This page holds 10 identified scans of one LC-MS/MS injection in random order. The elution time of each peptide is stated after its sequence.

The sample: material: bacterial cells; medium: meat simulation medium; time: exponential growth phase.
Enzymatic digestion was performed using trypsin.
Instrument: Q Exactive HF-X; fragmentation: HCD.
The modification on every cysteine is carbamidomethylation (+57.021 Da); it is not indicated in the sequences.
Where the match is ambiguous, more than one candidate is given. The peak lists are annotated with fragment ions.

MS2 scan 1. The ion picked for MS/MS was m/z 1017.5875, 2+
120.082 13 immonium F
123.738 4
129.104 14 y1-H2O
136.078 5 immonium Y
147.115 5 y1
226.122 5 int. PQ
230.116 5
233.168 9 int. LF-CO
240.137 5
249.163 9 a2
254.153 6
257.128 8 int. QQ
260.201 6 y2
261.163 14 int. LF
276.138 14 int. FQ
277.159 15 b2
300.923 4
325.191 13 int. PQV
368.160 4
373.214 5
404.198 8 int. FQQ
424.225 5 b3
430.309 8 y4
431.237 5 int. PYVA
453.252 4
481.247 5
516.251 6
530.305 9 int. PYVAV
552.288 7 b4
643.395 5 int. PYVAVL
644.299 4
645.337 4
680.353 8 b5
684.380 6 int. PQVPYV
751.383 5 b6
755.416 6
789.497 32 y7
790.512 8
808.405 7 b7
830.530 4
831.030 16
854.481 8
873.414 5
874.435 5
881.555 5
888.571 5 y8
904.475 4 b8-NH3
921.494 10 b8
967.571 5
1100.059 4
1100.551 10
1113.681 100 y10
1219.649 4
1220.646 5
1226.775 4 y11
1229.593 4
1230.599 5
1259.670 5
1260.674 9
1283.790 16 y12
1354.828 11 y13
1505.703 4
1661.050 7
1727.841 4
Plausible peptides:
- YLFQQAGIPQVPYVAVLK, probability 99%
RT: 61.9 min

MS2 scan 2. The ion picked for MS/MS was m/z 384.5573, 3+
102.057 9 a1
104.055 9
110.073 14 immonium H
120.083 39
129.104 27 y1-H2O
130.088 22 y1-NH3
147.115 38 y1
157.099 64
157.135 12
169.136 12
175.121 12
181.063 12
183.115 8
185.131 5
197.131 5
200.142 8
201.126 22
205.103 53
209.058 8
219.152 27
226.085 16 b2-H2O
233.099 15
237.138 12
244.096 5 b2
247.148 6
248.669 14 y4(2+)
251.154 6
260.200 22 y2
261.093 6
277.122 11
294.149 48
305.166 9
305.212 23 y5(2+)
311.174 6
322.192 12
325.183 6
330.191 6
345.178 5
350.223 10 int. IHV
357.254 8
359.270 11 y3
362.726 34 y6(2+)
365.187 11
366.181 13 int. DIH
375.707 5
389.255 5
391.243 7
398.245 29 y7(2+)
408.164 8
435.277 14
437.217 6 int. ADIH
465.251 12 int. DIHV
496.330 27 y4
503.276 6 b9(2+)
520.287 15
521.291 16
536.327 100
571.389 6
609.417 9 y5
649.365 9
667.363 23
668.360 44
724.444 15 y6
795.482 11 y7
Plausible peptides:
- ENLADIHVLK, probability 99%
RT: 43.3 min

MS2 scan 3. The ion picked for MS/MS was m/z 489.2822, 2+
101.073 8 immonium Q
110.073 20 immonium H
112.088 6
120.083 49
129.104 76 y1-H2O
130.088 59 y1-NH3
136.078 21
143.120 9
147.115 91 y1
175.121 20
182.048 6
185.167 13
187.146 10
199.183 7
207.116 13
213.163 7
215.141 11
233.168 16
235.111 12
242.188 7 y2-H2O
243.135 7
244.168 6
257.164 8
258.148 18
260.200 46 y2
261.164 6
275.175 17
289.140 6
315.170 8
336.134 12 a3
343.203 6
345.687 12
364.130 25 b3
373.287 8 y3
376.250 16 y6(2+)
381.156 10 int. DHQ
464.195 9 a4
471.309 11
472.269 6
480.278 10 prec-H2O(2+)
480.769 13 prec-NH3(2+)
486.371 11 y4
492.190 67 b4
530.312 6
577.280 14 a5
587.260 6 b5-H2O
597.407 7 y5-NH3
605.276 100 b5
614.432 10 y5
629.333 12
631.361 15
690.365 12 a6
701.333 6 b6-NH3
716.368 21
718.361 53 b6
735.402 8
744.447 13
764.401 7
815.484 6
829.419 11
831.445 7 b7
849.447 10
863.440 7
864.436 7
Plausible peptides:
- [Gln->pyro-Glu]-QDHQLILK, probability 99%
RT: 39.3 min

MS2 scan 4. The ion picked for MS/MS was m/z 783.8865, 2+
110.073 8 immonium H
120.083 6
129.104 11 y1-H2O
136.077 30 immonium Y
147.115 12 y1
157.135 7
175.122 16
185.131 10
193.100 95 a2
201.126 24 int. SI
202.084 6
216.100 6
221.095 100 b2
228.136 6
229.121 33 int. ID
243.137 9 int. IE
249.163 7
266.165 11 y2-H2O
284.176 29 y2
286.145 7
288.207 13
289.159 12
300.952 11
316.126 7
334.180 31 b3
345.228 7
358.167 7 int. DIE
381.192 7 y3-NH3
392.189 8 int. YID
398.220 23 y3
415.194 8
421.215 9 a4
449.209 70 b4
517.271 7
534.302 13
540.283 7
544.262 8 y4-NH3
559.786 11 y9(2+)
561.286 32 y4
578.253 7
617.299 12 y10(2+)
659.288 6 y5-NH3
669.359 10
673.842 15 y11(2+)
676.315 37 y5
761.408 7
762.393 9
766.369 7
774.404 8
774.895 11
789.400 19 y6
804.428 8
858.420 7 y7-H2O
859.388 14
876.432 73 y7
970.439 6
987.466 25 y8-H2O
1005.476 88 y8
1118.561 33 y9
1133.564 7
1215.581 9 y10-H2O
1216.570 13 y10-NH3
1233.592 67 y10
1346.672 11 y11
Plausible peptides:
- GYIDIESIDYNHK, probability 99%
RT: 45.7 min

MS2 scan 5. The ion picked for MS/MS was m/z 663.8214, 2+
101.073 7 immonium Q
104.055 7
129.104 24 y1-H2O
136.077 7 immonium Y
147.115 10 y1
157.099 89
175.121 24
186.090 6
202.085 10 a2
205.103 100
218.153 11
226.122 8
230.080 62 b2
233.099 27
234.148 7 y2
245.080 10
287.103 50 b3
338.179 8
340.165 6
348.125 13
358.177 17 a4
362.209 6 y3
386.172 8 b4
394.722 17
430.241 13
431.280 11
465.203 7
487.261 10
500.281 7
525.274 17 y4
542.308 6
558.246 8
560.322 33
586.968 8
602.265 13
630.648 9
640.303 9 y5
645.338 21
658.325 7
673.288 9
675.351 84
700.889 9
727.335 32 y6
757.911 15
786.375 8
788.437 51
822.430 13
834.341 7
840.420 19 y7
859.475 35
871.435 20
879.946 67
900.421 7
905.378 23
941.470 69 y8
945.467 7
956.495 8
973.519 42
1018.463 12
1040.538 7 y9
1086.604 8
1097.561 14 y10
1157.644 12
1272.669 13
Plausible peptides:
- NDGVTLSDYQSK, probability 99%
Looks chimeric with: TMDENKDALNALDEQKR/3 at m/z 664.33, with y1 175.121, b2 233.099, b3 348.125, y3 431.280, y4 560.322, y5 675.351, y6 788.437, b7 834.341, y7 859.475, b8 905.378, y8 973.519, b9 1018.463, y9 1086.604, y10 1157.644, y11 1272.669
RT: 36.2 min

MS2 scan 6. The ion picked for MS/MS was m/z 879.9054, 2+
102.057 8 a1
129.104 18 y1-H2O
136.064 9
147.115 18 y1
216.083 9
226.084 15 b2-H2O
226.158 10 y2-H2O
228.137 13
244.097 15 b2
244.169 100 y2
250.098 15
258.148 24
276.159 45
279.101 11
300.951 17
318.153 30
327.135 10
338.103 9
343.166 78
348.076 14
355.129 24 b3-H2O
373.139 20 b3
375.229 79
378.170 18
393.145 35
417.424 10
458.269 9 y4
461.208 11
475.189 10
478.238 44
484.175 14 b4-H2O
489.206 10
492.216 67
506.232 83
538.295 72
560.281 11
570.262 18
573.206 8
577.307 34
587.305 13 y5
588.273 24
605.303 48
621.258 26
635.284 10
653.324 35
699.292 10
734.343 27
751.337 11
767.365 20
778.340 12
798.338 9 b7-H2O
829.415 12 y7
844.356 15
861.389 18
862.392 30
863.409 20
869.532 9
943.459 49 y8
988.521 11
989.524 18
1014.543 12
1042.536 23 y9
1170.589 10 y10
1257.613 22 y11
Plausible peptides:
- ENEESQVNNQEDVPK, probability 99%
RT: 29.1 min

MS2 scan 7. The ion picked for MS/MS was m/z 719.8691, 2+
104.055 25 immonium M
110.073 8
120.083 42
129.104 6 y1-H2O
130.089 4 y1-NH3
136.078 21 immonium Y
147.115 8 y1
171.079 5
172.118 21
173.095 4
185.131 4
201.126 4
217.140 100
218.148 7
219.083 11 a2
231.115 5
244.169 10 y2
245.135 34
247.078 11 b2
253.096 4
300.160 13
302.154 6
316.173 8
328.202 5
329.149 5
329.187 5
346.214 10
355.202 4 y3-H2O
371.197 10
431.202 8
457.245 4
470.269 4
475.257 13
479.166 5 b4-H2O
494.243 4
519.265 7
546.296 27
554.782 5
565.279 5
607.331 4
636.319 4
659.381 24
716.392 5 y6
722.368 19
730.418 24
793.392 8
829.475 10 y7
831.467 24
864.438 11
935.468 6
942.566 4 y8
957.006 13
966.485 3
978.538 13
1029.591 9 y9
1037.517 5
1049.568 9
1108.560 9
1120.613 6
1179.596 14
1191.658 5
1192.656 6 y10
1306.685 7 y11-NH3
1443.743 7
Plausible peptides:
- DMYSILETIEPK, probability 99%
Looks chimeric with: MLADIAVHDAAAFTALAEQAK/3 at m/z 719.71, with b2 245.135, b3 316.173, y3 346.214, b4 431.202, y4 475.257, y5 546.296, y6 659.381, y7 730.418, y8 831.467, b9 966.485, y9 978.538, b10 1037.517, b11 1108.560, y11 1120.613, b12 1179.596, y12 1191.658, y14 1443.743
RT: 63.7 min

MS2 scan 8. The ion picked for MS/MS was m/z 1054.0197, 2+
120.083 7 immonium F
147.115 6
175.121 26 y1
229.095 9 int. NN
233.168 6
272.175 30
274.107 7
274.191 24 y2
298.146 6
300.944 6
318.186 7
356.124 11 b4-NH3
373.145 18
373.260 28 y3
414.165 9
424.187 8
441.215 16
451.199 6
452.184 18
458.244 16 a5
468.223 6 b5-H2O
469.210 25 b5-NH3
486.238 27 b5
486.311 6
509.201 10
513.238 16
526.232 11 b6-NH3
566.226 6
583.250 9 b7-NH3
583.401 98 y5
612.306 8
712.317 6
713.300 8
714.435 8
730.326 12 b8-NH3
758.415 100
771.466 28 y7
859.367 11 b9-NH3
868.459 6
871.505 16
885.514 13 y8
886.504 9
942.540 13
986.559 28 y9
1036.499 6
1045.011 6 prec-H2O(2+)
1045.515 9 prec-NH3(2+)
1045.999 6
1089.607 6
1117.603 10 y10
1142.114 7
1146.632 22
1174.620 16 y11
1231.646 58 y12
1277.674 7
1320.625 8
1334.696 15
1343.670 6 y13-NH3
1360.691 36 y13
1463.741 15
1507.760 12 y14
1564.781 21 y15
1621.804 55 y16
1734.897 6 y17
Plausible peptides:
- GSNNLGGFEGGMTNGMPIVVR, probability 99%
Looks chimeric with: ISQDTVEGMGFAIPSNDVVK/2 at m/z 1054.04, with y1 147.115, y7 758.415, y8 871.505, y9 942.540, y10 1089.607, y11 1146.632, y12 1277.674, y13 1334.696, y14 1463.741
RT: 54.6 min

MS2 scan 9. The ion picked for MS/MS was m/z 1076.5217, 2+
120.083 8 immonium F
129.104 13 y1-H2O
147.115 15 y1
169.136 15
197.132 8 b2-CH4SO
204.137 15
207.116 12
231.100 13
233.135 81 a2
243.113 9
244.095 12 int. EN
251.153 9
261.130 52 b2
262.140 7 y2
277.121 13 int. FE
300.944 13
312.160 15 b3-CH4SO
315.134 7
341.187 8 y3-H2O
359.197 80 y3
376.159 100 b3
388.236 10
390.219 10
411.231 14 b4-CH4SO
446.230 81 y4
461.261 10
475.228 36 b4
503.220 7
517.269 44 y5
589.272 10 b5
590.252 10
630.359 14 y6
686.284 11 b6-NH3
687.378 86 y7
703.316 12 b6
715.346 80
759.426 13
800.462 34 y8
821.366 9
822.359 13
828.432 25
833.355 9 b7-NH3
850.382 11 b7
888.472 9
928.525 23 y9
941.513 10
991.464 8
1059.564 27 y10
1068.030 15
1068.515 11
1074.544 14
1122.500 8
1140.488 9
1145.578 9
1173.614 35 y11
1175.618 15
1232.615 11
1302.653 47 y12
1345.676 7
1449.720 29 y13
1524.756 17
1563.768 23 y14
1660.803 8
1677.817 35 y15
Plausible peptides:
- M[Oxidation]IDVNNFENMQIGLASPDK, probability 99%
RT: 54.9 min

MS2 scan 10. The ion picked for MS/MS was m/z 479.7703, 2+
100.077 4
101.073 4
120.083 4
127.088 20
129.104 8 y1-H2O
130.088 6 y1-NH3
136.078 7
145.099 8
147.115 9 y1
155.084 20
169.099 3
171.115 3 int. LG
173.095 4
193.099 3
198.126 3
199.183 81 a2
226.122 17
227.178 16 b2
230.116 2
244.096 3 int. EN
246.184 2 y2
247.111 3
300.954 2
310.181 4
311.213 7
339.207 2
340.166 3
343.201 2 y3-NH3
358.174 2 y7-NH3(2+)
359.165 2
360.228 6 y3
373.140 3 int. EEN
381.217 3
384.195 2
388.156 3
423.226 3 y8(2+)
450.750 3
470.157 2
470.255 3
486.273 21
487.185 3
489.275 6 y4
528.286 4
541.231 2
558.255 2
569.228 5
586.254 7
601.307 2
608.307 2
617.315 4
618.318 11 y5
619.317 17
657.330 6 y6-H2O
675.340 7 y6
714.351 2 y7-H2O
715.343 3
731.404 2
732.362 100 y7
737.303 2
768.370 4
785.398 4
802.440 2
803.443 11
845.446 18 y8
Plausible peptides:
- LLGGEENVK, probability 99%
Looks chimeric with: GPAIMPGGQK/2 at m/z 478.26, with b2 155.084, b3 226.122, b4 339.207, y5 486.273, y6 617.315
RT: 32.0 min